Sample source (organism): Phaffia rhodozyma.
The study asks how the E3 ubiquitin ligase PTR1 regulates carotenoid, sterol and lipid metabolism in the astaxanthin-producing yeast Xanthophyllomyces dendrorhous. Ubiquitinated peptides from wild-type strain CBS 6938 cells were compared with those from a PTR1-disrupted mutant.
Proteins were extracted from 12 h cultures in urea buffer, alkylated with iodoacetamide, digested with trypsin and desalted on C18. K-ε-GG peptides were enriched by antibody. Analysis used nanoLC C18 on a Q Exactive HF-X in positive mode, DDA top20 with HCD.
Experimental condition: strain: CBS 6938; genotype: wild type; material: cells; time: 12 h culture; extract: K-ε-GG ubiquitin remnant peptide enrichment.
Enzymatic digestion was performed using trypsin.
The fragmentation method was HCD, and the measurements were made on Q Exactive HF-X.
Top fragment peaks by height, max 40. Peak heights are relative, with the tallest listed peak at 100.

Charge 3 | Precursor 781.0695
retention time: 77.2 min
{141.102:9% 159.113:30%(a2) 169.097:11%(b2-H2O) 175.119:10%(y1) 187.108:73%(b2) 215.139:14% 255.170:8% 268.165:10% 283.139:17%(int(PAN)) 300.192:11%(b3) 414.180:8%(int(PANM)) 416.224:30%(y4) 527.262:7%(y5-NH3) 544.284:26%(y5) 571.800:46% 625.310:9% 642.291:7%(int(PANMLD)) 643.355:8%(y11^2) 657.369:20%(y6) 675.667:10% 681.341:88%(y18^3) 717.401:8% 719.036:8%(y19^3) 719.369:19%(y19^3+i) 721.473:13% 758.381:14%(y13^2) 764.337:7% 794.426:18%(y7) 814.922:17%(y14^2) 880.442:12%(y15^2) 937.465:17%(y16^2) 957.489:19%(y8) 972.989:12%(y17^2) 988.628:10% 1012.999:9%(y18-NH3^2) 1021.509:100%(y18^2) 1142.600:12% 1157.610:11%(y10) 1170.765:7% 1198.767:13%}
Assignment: SVIPANMLDDKTVYHIQPSGR
Match confidence: 0.99
Calculated mass: 2340.1896 Da
Mass error: -1.3 ppm
Share of listed intensity explained: 77%
Backbone bonds with an ion: 15 of 20
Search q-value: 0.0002
From protein: S-adenosylmethionine synthase (A0A0F7SXZ6)
Species: Phaffia rhodozyma
Measured neutral mass: 2340.187 Da